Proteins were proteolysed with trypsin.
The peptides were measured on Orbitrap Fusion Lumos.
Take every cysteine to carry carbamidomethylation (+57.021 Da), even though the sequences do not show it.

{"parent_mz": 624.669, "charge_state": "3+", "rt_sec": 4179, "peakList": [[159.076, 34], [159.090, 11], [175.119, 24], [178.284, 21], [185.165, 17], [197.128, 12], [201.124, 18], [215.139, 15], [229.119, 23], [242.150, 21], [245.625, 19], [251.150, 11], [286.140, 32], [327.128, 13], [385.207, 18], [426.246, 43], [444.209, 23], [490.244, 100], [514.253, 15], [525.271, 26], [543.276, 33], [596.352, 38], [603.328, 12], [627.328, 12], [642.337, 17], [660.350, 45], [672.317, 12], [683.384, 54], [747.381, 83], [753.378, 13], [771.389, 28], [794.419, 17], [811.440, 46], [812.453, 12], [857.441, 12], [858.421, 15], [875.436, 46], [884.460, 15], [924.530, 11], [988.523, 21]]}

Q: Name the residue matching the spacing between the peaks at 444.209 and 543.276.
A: The match is valine (V): gap 99.067, residue mass 99.068.

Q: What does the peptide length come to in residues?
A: Residue count: 18.

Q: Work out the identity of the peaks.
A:
159.08,b2+
175.12,y1+
201.12,int. VE-CO
229.12,int. VE
242.15,int. LQ
245.63,y4++
286.14,int. AVD
385.21,int. VDAV
426.25,y4-CH4SO+
444.21,b5+
490.24,y4+
525.27,b6-H2O+
543.28,b6+
596.35,y6-CH4SO+
603.33,y5+
660.35,y6+
683.38,y7-CH4SO+
747.38,y7+
753.38,b8-H2O+
771.39,b8+
811.44,y8-CH4SO+
858.42,y8-NH3+
875.44,y8+
924.53,y9-CH4SO+
988.52,y9+

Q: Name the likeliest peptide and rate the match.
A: SAVDAVVEILQSGIPM[Oxidation]AR
Match confidence: 99%
Could also be: none

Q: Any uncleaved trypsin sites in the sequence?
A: No missed cleavages.

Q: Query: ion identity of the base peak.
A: Peak m/z 490.244 -> y4+: the last 4 residues (PMAR), charge 1+.

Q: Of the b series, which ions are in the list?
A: b2, b5, b6 and b8.